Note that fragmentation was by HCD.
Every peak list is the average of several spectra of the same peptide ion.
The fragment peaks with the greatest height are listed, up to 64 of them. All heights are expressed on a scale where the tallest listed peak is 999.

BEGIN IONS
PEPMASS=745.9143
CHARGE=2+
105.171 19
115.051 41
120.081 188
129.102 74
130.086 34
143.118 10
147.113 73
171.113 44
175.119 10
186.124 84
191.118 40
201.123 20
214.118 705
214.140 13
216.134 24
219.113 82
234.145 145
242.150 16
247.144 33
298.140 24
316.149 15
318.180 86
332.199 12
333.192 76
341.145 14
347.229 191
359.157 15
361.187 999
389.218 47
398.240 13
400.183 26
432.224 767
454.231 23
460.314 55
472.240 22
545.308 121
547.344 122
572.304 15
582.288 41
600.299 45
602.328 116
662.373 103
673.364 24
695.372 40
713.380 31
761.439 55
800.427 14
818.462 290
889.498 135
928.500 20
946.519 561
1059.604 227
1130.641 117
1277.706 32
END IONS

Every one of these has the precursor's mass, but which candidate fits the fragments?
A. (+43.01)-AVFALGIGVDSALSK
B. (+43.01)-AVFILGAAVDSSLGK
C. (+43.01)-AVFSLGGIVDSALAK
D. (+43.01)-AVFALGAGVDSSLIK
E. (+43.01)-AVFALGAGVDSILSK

Answer E: (+43.01)-AVFALGAGVDSILSK. Matched b and y ions: 14 for A, 6 for B, 6 for C, 18 for D and 20 for E.

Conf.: confident
Peaks accounted for:
147.113,y1 +K
234.145,y2 +S
347.229,y3 +L
460.314,y4 +I
547.344,y5 +S
662.373,y6 +D
761.439,y7 +V
818.462,y8 +G
889.498,y9 +A
946.519,y10 +G
1059.604,y11 +L
1130.641,y12 +A
1277.706,y13 +F
115.051,b1 +(+43.01)-A
214.118,b2 +V
361.187,b3 +F
432.224,b4 +A
545.308,b5 +L
602.328,b6 +G
673.364,b7 +A
129.102,y1-H2O
130.086,y1-NH3
216.134,y2-H2O
186.124,a2
333.192,a3
143.118,LG-CO internal
171.113,LG internal
191.118,FA-CO internal
201.123,SI internal
219.113,FA internal
242.150,ALG internal
247.144,VF internal
298.140,DSI-H2O internal
316.149,DSI internal
318.180,VFA internal
332.199,FAL internal
359.157,GVDS internal
389.218,FALG internal
120.081,F immonium